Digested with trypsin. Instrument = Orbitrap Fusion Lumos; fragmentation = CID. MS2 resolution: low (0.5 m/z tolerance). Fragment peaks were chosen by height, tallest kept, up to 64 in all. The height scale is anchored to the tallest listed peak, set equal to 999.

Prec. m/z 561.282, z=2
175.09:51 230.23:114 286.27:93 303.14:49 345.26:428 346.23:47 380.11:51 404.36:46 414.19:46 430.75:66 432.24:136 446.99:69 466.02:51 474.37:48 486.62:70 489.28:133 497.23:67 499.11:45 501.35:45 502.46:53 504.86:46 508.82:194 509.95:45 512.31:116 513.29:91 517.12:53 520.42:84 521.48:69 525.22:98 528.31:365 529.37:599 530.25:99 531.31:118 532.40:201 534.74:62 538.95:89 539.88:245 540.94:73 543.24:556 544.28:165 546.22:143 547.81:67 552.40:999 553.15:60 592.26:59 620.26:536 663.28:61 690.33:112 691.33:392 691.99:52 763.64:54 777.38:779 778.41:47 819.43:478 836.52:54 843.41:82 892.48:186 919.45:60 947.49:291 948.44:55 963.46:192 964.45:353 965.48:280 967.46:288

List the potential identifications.
[+229.1629]-DSGMAQQR
P(correct): 99%

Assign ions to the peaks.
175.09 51 y(1)
230.23 114 ?
286.27 93 ?
303.14 49 y(2)
345.26 428 b(1)
346.23 47 ?
380.11 51 ?
404.36 46 a(2)
414.19 46 ?
430.75 66 ?
432.24 136 b(2)
446.99 69 ?
466.02 51 ?
474.37 48 ?
486.62 70 ?
489.28 133 b(3)
497.23 67 ?
499.11 45 ?
501.35 45 ?
502.46 53 ?
504.86 46 ?
508.82 194 ?
509.95 45 ?
512.31 116 ?
513.29 91 ?
517.12 53 ?
520.42 84 ?
521.48 69 ?
525.22 98 ?
528.31 365 ?
529.37 599 ?
530.25 99 ?
531.31 118 ?
532.40 201 ?
534.74 62 ?
538.95 89 ?
539.88 245 ?
540.94 73 ?
543.24 556 ?
544.28 165 ?
546.22 143 ?
547.81 67 ?
552.40 999 precursor-H2O^2
553.15 60 ?
592.26 59 ?
620.26 536 b(4)
663.28 61 ?
690.33 112 y(6)
691.33 392 b(5)
691.99 52 ?
763.64 54 ?
777.38 779 y(7)
778.41 47 y(7) isotope
819.43 478 b(6)
836.52 54 ?
843.41 82 ?
892.48 186 ?
919.45 60 a(7)
947.49 291 b(7)
948.44 55 b(7) isotope
963.46 192 ?
964.45 353 ?
965.48 280 ?
967.46 288 ?

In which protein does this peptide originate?
Serine-protein kinase ATM (ATM, Q13315), residues 1305 to 1312.

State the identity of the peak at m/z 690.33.
The m/z 690.33 peak is y(6), meaning the last 6 residues (GMAQQR), charge 1+.

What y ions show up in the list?
y1, y2, y6 and y7.

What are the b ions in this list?
b1, b2, b3, b4, b5, b6 and b7.